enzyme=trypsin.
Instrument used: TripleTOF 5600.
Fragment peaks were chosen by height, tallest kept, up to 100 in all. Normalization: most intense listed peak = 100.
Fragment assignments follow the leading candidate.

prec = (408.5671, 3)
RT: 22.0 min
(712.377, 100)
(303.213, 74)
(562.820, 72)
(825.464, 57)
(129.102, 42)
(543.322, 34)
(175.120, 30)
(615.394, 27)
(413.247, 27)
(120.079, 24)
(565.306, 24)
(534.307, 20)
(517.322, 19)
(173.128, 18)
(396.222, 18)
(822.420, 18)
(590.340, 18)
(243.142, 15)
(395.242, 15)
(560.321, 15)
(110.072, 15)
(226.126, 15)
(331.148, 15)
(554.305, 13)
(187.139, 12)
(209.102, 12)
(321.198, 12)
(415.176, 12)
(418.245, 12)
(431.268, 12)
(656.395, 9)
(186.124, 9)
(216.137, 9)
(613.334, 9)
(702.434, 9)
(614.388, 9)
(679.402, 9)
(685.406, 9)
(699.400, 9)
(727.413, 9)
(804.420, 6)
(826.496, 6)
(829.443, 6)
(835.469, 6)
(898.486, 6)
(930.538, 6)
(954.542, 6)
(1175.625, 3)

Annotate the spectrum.
175.120 y1, 303.213 y2, 418.245 y3, 565.306 y4, 712.377 y5, 825.464 y6, 534.307 y8^2+, 562.820 y9^2+, 554.305 y9-17^2+, 321.198 b6-18^2+, 129.102 a2, 243.142 a3, 120.079 Imm-F

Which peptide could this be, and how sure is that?
VGNKLFFDKR (prob. 0.99)

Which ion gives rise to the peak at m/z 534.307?
The ion at m/z 534.307 is y8^2+, corresponding to the last 8 residues (NKLFFDKR), charge 2+.

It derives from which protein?
Eukaryotic translation initiation factor 3 subunit D (LOC109082233, A0A8C1M645), residues 275 to 284 (other genes whose proteins hold it: 1).

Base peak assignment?
That's y5 at m/z 712.377, in other words the last 5 residues (FFDKR), charge 1+.